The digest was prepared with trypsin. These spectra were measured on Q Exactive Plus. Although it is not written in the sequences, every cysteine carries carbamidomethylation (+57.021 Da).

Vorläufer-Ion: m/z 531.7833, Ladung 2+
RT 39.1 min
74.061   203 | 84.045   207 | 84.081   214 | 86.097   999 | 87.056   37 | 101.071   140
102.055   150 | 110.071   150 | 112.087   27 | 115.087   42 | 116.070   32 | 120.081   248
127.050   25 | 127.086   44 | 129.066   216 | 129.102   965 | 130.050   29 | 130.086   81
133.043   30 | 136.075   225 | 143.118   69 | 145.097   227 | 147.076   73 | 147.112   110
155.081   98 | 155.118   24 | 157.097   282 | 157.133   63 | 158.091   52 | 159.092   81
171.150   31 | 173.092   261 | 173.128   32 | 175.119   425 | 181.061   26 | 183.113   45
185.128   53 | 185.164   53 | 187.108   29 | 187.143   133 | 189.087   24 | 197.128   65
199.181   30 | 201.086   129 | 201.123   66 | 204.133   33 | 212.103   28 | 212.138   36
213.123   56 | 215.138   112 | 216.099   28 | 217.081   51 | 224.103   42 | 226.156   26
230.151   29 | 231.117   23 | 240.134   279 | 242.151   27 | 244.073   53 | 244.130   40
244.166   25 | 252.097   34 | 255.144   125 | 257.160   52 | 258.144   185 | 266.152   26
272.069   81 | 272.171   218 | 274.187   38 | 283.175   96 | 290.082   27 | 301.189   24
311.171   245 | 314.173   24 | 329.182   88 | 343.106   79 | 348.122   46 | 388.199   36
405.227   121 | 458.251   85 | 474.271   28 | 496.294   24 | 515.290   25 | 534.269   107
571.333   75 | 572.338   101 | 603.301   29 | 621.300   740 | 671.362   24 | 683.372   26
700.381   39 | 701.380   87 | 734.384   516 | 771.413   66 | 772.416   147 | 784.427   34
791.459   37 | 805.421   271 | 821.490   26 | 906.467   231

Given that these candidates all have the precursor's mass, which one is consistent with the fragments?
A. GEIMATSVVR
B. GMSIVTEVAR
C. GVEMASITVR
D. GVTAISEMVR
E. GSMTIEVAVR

Which one? D, GVTAISEMVR.

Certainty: 99%
Assignments: 86.097 = imm(L/I); 129.102 = a2; 621.300 = y5; 734.384 = y6; 175.119 = y1; 157.097 = b2; 240.134 = b3-H2O; 805.421 = y7; 173.092 = internal TA; 311.171 = b4-H2O; 906.467 = y8; 145.097 = internal TA-CO; 84.045 = imm(E-H2O); 74.061 = imm(T); 258.144 = b3; 102.055 = imm(E); 405.227 = y3; 534.269 = y4; 155.081 = internal TA-H2O; 329.182 = b4; 201.123 = internal VT; 157.133 = internal AI-CO; 185.128 = internal AI; 257.160 = y2-NH3; 158.091 = y1-NH3; 217.081 = internal SE; 348.122 = internal SEM; 183.113 = internal VT-H2O; 274.187 = y2; 388.199 = y3-NH3; 173.128 = internal VT-CO; 230.151 = a3; 112.087 = imm(R-NH3); 189.087 = internal SE-CO; 231.117 = internal MV